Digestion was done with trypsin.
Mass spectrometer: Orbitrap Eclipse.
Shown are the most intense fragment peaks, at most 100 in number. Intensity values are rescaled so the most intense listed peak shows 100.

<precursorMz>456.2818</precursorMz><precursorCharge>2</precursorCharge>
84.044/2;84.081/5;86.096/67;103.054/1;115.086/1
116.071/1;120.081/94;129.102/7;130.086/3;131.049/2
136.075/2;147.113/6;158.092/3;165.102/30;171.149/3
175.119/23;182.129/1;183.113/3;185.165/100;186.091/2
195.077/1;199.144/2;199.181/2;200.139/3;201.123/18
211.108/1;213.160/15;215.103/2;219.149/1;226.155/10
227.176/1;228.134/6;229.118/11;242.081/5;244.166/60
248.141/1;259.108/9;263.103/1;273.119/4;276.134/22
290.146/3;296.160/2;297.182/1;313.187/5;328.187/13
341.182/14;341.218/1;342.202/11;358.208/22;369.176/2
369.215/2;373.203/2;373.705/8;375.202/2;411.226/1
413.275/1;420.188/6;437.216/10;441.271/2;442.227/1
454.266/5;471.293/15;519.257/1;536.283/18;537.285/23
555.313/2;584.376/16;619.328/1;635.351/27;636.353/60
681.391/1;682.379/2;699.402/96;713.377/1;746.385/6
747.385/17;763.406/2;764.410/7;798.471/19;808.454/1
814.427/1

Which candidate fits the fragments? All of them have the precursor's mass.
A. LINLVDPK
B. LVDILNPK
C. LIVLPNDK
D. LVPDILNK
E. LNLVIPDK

Choice B (LVDILNPK). Matches among the b and y ions: 5 for A, 10 for B, 3 for C, 5 for D and 4 for E.

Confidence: firm
Peaks accounted for:
- 84.081: Imm-K-NH3
- 86.096: Imm-L/I
- 129.102: y1-H2O
- 130.086: y1-NH3
- 147.113: y1
- 185.165: a2
- 199.181: int. IL-CO
- 200.139: int. LN-CO
- 201.123: int. DI-CO
- 213.160: b2
- 215.103: int. VD
- 226.155: y2-H2O
- 227.176: int. IL
- 228.134: int. LN
- 229.118: int. DI
- 244.166: y2
- 328.187: b3
- 341.182: y3-NH3
- 341.218: int. ILN
- 342.202: int. DIL
- 358.208: y3
- 413.275: a4
- 441.271: b4
- 454.266: y4-NH3
- 471.293: y4
- 584.376: y5
- 681.391: y6-H2O
- 682.379: y6-NH3
- 699.402: y6
- 798.471: y7